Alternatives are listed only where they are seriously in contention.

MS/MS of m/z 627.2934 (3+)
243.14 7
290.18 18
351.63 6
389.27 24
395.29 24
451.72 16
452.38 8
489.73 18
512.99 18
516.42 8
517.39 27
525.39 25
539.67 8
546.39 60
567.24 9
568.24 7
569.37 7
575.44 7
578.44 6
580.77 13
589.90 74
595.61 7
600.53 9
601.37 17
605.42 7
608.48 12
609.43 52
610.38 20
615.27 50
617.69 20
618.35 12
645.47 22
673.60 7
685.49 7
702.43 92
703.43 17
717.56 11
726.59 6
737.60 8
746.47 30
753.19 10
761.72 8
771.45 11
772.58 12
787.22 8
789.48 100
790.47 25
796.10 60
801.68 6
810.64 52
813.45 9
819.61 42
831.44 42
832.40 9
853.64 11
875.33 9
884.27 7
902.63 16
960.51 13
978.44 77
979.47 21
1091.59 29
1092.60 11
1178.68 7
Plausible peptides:
- IEDAGDTEFLSGQQVDR	almost certain
Chemical formula: C78H122N22O32
Mass error: -0.6 ppm
Share of listed intensity explained: 79%
Backbone bonds with an ion: 12 of 16
Order not shown by the fragments: D3-A4, G5-D6, T7-E8, S11-G12
Matched peaks:
b2	243.14
y2	290.18
y3	389.27
y7^2	395.29
y8^2	451.72
b9^2	489.73
y9-H2O^2	516.42
y4	517.39
y9^2	525.39
b10^2	546.39
y10^2 or b11^2	589.90
b6	601.37
b12-H2O^2	609.43
b12^2	618.35
y5	645.47
b13-H2O^2	673.60
y6-NH3	685.49
y6 or b7	702.43
y13-H2O^2	717.56
y13^2	726.59
b14-H2O^2	737.60
b14^2	746.47
y7-H2O	771.45
y7	789.48
y7 M+1	790.47
b15^2	796.10
y15-H2O^2	810.64
b8-H2O	813.45
y15^2	819.61
b8	831.44
b8 M+1	832.40
b16^2	853.64
y16^2	884.27
y8	902.63
b9-H2O	960.51
b9	978.44
b9 M+1	979.47
b10	1091.59
b10 M+1	1092.60

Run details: Sample conditions: run type: fraction series; organism: Methanosaeta and Candidatus Velamenicoccus archaeovorus (enrichment culture); material: cells; medium: methanogenic medium with limonene as carbon source; fraction: gel slice 02. The protease used was trypsin. How were the spectra acquired? On LTQ Orbitrap Velos, using CID. Fragment masses are of low resolution, good to about 0.5 m/z.